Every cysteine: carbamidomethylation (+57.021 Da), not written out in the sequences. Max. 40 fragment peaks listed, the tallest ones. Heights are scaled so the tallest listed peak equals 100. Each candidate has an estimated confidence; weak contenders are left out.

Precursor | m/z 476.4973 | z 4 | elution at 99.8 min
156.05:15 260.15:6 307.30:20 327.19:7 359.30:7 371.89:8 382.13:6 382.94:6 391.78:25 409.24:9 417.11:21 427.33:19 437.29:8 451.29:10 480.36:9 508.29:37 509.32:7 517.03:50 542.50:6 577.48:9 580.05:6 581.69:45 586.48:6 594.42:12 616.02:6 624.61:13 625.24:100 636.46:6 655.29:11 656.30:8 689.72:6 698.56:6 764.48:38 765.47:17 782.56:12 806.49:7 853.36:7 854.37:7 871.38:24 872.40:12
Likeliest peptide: FNM(ox)VFSEIPLRLFHH (prob. 0.99)
Formula: C90H131N23O21S
Mass error: -0.5 ppm
Explained intensity: 61%
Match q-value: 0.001
Source protein: Bifunctional purine biosynthesis protein ade10 (ade10, O74928)
Protein's organism: Schizosaccharomyces pombe
Observed mass: 1901.960 Da
Order taken from the database: F1-M3, P9-H14
Labelled peaks:
ion	m/z
y10^2	625.24
y8^2	517.03
y9^2	581.69
b4	508.29
b7	871.38
y10^3	417.11
y7^3	307.30
b7-H2O^2	427.33
y1	156.05
b7+i	872.40
b5	655.29
b3	409.24
b7-H2O	853.36
b4+i	509.32
y10-H2O^2	616.02
y11^2	698.56

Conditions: Sample from Schizosaccharomyces pombe OY26. Conditions of this sample: strain: oy26; material: whole cell lysate; extract: in-gel digest with GluC. The protease used was Glu-C. Peptides were fragmented with CID and the spectra were recorded on LTQ Orbitrap Elite. Fragment m/z values are accurate only to about 0.5.